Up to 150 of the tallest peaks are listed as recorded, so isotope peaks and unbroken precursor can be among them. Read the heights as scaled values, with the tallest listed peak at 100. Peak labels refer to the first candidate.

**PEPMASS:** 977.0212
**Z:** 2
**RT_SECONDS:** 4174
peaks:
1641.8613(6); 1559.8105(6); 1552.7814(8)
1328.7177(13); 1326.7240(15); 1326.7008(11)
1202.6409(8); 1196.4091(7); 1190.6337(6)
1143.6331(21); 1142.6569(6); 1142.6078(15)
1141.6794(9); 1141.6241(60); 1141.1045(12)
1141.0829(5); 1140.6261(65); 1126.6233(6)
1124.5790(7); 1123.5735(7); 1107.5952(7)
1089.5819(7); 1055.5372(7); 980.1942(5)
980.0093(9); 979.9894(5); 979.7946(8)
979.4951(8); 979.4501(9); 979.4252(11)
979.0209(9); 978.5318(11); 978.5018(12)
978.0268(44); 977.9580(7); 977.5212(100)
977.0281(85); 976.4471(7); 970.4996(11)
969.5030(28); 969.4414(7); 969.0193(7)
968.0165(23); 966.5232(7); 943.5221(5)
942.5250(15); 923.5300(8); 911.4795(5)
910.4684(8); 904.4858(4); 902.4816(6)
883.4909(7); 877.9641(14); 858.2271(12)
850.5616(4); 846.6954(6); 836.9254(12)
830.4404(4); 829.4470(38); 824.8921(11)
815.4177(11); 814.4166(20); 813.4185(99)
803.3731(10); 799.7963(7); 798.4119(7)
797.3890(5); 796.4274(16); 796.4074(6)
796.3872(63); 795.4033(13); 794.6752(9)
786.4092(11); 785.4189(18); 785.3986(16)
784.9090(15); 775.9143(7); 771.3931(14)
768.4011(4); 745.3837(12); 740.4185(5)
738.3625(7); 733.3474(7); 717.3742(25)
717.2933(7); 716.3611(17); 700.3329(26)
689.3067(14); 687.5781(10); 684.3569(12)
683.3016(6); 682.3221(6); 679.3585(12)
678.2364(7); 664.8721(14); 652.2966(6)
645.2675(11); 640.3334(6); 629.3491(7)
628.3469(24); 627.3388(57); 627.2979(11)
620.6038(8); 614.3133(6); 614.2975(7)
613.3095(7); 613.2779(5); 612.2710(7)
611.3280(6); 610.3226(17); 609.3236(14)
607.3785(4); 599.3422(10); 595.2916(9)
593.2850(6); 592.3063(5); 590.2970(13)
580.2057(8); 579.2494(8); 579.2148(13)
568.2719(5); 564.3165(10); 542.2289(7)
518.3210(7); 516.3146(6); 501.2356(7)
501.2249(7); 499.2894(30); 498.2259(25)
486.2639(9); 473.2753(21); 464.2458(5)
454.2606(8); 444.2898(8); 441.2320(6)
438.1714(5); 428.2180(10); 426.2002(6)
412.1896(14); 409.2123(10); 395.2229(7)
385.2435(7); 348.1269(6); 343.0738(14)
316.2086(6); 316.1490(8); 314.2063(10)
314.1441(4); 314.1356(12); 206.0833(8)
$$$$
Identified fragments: y4 (473.2753) | y6 +QD (716.3611) | y7 +L (829.4470) | y8 +L (942.5250) | y10 +PT (1140.6261) | y11 +W (1326.7240) | y13^2 +NQ (784.9090) | b3 +SIL (314.2063) | b4 +A (385.2435) | b5 +N (499.2894) | b6 +Q (627.3388) | b7 +W (813.4185) | b8 +P (910.4684) | b10 +TL (1124.5790) | y13-H2O^2 (775.9143) | b6-H2O (609.3236) | b6-NH3 (610.3226) | b7-H2O (795.4033) | b7-NH3 (796.3872) | b10-NH3 (1107.5952) | a6 (599.3422) | a7 (785.4189) | prec-H2O^2 (968.0165) | prec^2 (977.0281) | internal ANQ (314.1441) | b6-NH3 M+1 (611.3280) | b6 M+1 (628.3469) | b6 M+2 (629.3491) | b7-H2O M+1 (796.4074) | b7-NH3 M+1 (797.3890) | b7 M+1 (814.4166) | b7 M+2 (815.4177) | b8 M+1 (911.4795) | y8 M+1 (943.5221) | prec^2 M+1 (977.5212) | prec^2 M+2 (978.0268) | prec^2 M+3 (978.5318) | y10 M+1 (1141.6241)
Match: SILANQWPTLLQDNALR (confident, 99%)
Bond coverage: 10 of 16 | Neutral mass: 1952.028 Da | Order taken from the database: S1-L3, Q12-D13, N14-R17

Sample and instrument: Digestion protease: trypsin. Acquisition instrument: timsTOF Pro.